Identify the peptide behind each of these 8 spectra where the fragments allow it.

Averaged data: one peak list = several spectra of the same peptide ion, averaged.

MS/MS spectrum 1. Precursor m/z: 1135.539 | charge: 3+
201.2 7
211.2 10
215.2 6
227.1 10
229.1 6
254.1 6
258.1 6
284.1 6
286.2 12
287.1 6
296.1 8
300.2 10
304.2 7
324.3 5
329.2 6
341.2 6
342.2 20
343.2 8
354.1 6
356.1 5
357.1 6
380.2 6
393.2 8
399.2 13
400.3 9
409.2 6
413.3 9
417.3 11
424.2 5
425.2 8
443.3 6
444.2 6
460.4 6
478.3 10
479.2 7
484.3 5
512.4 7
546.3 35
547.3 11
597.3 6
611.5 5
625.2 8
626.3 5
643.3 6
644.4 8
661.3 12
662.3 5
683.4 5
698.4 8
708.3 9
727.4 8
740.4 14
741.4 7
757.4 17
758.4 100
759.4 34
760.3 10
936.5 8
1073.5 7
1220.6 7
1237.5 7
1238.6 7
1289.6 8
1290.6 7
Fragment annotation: y2 (304.2); y3 (417.3); y4 (546.3); y5 (661.3); y6 (758.4); y9 (1073.5); y11 (1289.6); b2 (227.1); b3 (342.2); b4 (413.3); b5 (512.4); b12 (1237.5); y2-H2O (286.2); y3-H2O (399.2); y5-H2O (643.3); y6-H2O (740.4); b3-H2O (324.3); a5 (484.3); y4 isotope (547.3); y6 isotope (759.4); y11 isotope (1290.6)
First choice: ILDAVPAGHDFTPLMTC[Carbamidomethyl]YLTDSLDPN[Deamidated]ELER (confidence 0.90)
Protein's organism: Escherichia coli

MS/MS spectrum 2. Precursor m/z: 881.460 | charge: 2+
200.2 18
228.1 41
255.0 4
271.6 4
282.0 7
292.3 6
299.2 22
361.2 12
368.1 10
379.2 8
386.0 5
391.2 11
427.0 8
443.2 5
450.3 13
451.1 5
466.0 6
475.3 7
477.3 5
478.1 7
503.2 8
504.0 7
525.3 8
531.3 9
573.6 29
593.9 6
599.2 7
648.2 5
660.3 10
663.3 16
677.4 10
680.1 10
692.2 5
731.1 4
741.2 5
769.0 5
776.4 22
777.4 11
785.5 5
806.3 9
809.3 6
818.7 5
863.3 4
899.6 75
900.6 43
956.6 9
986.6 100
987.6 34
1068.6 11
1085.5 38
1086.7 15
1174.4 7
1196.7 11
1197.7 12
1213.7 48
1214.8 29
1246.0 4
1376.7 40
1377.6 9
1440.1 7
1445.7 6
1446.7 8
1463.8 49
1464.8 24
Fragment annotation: y5 (573.6); y8 (899.6); y8++ (450.3); y9 (986.6); y10 (1085.5); y11 (1213.7); y12 (1376.7); y13 (1463.8); b2 (228.1); b3 (299.2); b4 (386.0); b6 (677.4); b7 (776.4); b8 (863.3); y7-NH3 (785.5); y10-NH3 (1068.6); y11-NH3 (1196.7); y12-H2O++ (680.1); y13-H2O (1445.7); b3-NH3 (282.0); b4-H2O (368.1); b5-H2O (531.3); b6-NH3 (660.3); a2 (200.2); b7 isotope (777.4); y8 isotope (900.6); y9 isotope (987.6); y10 isotope (1086.7); y11 isotope (1214.8); y12 isotope (1377.6); y13 isotope (1464.8)
First choice: NIASYQVSPNDVVSIR (confidence 0.99)
Protein's organism: Escherichia coli

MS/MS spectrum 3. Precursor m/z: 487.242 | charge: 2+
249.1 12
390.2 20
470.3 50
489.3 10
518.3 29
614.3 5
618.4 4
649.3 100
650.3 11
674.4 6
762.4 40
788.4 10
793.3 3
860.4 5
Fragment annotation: y3 (390.2); y4 (518.3); y5 (649.3); y6 (762.4); y5 isotope (650.3)
First choice: NPLMQNEK (confidence 0.99)
Protein's organism: Escherichia coli

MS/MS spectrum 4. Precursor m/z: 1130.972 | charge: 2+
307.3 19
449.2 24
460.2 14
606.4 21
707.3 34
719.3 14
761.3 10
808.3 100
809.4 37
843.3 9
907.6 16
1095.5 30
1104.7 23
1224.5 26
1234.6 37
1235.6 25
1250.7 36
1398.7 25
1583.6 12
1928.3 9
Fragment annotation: y5 (606.4); y6 (707.3); y7 (808.3); y8 (907.6); y10 (1095.5); y11 (1224.5); y14 (1583.6); b3 (449.2); y4-NH3 (460.2); y7 isotope (809.4)
First choice: FWDTQDDEESTVTTEENSK (confidence 0.90)
Protein's organism: Escherichia coli

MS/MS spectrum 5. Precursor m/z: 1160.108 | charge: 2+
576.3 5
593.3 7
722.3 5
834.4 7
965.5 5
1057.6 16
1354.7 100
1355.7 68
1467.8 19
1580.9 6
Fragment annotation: y10 (1057.6); y13 (1354.7); y14 (1467.8); y15 (1580.9); b8 (965.5); b5-H2O (593.3); b6-NH3 (722.3); b7-H2O (834.4); y13 isotope (1355.7)
First choice: EFNGYQIIPTVSGGLAQIQQR (confidence 0.60)

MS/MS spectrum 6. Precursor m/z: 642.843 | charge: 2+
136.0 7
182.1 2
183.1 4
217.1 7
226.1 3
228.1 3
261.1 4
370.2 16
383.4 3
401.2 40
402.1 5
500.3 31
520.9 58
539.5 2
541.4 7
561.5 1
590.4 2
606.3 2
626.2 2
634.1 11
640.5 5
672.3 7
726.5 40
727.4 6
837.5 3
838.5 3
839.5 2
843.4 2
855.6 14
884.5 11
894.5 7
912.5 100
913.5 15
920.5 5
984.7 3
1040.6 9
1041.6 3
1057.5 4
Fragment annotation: y3 (401.2); y4 (500.3); y6 (726.5); y7 (855.6); y8 (912.5); y9 (1040.6); y9++ (520.9); b6 (672.3); b8 (884.5); y7-H2O (837.5); y8-H2O (894.5); a2 (217.1); p-H2O++ (634.1); y6 isotope (727.4); y8 isotope (913.5); y9 isotope (1041.6)
First choice: DEKGELLVPER (confidence 0.99)
Protein's organism: Escherichia coli

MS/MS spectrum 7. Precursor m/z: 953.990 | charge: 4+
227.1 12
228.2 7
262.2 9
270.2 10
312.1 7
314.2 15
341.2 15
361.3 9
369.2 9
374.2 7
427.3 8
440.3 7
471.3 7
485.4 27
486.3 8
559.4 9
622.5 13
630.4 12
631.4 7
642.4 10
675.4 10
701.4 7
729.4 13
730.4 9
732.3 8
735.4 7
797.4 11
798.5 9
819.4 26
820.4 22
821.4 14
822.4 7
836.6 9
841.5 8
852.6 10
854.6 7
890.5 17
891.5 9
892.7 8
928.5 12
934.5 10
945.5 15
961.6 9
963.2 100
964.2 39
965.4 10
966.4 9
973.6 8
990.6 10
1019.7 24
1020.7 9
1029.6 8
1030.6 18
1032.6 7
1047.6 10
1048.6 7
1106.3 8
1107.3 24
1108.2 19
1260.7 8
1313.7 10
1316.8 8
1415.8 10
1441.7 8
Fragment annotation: y5 (485.4); y6 (622.5); y8 (852.6); y12 (1313.7); y16++ (836.6); y19++ (963.2); y19+++ (642.4); y20++ (1019.7); b3 (314.2); b4 (427.3); b9 (934.5); b10 (1047.6); b13 (1316.8); b14 (1415.8); b10-H2O (1029.6); y5 isotope (486.3); b10 isotope (1048.6)
First choice: LAEIYSEAGLPDGVFNVLPGVGAETGQYLTEHPGIAK (confidence 0.80); or LAEIYSEAGLPN[Deamidated]GVFNVLPGVGAETGQYLTEHPGIAK (confidence 0.10)

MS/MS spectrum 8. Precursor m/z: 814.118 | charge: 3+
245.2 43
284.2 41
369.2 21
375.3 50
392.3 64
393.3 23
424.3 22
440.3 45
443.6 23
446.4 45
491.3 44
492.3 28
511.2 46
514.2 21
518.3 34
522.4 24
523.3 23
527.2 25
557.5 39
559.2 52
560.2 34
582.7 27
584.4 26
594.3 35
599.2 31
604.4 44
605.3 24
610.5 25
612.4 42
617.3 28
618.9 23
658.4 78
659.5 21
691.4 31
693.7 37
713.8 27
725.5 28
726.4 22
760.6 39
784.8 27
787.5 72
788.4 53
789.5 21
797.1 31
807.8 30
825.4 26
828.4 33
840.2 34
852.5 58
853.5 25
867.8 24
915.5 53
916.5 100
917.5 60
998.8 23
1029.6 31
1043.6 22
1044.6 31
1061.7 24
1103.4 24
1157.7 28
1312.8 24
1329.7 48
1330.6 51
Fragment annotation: y3 (375.3); y4 (446.4); y6 (658.4); y7 (787.5); y8 (915.5); y9 (1043.6); y9++ (522.4); y10 (1157.7); y12 (1329.7); b3 (284.2); b7 (612.4); b8 (725.5); b5-H2O (424.3); b7-H2O (594.3); a7 (584.4); y6 isotope (659.5)
First choice: AVITGLGIVSSIGN[Deamidated]NQQEVLASLR (confidence 0.70); or AVITGLGIVSSIGNN[Deamidated]QQEVLASLR (confidence 0.25)
Same sequence; the site is what is uncertain.
Protein's organism: Escherichia coli

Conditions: The sample material stems from Escherichia coli. The spectra were recorded with HCD fragmentation. Fragment tolerance: 0.5 m/z.